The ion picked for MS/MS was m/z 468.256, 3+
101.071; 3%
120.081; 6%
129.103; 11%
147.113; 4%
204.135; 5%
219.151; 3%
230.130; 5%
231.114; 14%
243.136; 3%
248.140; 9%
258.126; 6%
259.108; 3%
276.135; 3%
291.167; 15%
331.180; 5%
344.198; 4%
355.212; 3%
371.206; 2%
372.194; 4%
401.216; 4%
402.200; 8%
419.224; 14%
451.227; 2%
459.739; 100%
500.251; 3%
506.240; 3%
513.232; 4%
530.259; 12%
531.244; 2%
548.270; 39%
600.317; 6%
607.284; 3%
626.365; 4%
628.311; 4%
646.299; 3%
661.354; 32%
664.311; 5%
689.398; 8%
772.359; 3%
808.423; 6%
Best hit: VKVNANIGTSPM[+15.9949]R - highly likely, 90%
Modified residues: oxidation on M12
Chemical formula: C58H103N19O19S
Theoretical neutral mass: 1401.7398 Da
Explained intensity: 5%
Cleavages seen: 4 of 12
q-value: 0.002
Protein: Phosphomethylpyrimidine synthase (thiC, Q72C73)
Protein positions: 63-75
Neutral mass: 1401.746 Da
Explained peaks:
mz,ion
664.311,y6
626.365,b6
607.284,y5
506.240,y4
646.299,y6-H2O
355.212,y3-CH4SO
Likely also present: QFIEQSGK (2+), giving y1 147.113, y2 204.135, b2 276.135, y3 291.167, y4 419.224, y5 548.270, y6 661.354, y7 808.423

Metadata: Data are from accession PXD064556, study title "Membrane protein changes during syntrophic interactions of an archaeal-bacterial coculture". The study covers Nitratidesulfovibrio vulgaris str. Hildenborough and Methanococcus maripaludis S2. Sample conditions: material: whole cells; medium: CCMA medium, anaerobic, 37 °C; time: stationary phase. Protease: trypsin. Mass spectrometer Orbitrap Exploris 480, fragmentation HCD.